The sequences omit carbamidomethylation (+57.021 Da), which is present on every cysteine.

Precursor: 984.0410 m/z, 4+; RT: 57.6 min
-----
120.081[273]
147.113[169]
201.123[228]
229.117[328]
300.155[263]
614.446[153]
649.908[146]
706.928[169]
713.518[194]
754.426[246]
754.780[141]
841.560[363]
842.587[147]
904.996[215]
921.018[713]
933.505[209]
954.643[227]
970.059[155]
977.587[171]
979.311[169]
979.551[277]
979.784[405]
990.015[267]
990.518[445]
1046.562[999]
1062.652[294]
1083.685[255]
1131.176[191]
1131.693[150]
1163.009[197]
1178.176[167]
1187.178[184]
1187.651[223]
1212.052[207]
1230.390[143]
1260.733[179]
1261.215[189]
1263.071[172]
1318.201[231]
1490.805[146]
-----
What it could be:
* DLAFTLEERQQLNIHGLLPPSFNSQEIQVLRVVK as its M+1 isotope - high
Modifications: none; Elemental formula: C177H287N49O52; Backbone bonds with an ion: 9 of 33; From protein: NADP-dependent malic enzyme (ME1, P48163); Residues: 27-60; Precursor neutral mass: 3932.135 Da (M+1 peak)
Peaks accounted for: 147.11: y1, 841.56: y7, 954.64: y8, 1083.69: y9, 921.02: y16^2+, 754.43: y20^3+, 229.12: b2, 300.16: b3, 990.02: b17^2+, 1046.56: b18^2+, 201.12: a2, 120.08: Imm-F, 990.52: b17^2+ isotope

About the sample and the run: The sample analysed here came from Homo sapiens. For digestion, trypsin was used. Tandem mass spectra were obtained by HCD.